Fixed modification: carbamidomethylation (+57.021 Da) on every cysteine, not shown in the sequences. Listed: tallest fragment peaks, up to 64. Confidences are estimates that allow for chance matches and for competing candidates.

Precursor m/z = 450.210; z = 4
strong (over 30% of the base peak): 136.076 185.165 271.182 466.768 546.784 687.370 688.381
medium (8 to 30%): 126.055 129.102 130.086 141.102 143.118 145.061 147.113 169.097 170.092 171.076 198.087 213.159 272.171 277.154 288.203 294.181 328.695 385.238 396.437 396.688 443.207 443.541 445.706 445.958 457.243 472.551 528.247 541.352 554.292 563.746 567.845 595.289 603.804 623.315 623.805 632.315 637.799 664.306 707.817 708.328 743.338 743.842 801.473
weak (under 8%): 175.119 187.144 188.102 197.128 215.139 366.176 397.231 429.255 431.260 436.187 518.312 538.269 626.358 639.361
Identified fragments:
147.113	y1 +K
294.181	y2 +F
457.243	y3 +Y
664.306	y10++
443.207	y10+++
707.817	y11++ +S
743.338	y12++ +A
528.247	y13+++ +P
396.437	y13++++
129.102	y1-H2O
130.086	y1-NH3
277.154	y2-NH3
198.087	b2-H2O
366.176	b4-H2O
188.102	a2
445.706	parent-H2O++++
445.958	parent-NH3++++
136.076	immonium Y
396.688	y13++++ isotope
443.541	y10+++ isotope
743.842	y12++ isotope
Ranking: {"QSPASPDRDYSHYFK": "99%"}
Calculated monoisotopic mass: 1796.8118 Da; Matched intensity: 31%; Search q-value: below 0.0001; Species: Mus musculus; Observed mass: 1796.811 Da; Residues the ladder does not order: Q1-S2, P6-H12

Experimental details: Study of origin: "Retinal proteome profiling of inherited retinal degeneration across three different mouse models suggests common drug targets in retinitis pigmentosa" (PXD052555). The origin of the sample is Mus musculus. Sample details: material: retina; genotype: Pde6b rd10 homozygous; health: retinitis pigmentosa model; time: postnatal day 38; setting: dark rearing to postnatal day 28, then cyclic light rearing for 9 days; sex: female. The protease used was trypsin. Mass spectrometer Q Exactive, fragmentation HCD.